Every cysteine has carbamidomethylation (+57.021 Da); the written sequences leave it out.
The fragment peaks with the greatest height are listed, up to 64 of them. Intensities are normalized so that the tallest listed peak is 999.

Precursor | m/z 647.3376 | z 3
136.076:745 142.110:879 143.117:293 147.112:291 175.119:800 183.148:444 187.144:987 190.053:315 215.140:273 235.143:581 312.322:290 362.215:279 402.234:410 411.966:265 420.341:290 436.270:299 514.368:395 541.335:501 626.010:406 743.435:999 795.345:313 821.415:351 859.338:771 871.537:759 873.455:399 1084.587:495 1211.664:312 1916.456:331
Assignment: [Acetyl]-M[Oxidation]QHQFEPLKNDLLLR
Conf.: 0.90
Elemental formula: C86H138N24O25S
Explained intensity: 39%
Bonds covered: 6 of 14
Protein: Uroporphyrinogen decarboxylase (ASPBRDRAFT_172619, A0A1L9UTG8)
Residues: 1-15
Taxon: Aspergillus brasiliensis
Measured neutral mass: 1938.991 Da
Residues whose order the peaks leave open: Q2-E6, P7-L8, N10-D11
Assignments:
136.076 745 ?
142.110 879 ?
143.117 293 ?
147.112 291 ?
175.119 800 y1
183.148 444 ?
187.144 987 ?
190.053 315 b1
215.140 273 ?
235.143 581 ?
312.322 290 ?
362.215 279 ?
402.234 410 ?
411.966 265 ?
420.341 290 ?
436.270 299 y7++
514.368 395 y4
541.335 501 y9++
626.010 406 parent-CH4SO+++
743.435 999 y6
795.345 313 ?
821.415 351 ?
859.338 771 b6
871.537 759 y7
873.455 399 ?
1084.587 495 ?
1211.664 312 ?
1916.456 331 ?

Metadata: The sample material stems from Aspergillus brasiliensis CBS 101740. Experimental condition: strain: CBS 101740; material: conidia; treatment: untreated control; dose: 0 J/cm2. The protein sample was treated with trypsin for digestion. Measurements were performed with Q Exactive HF as the instrument.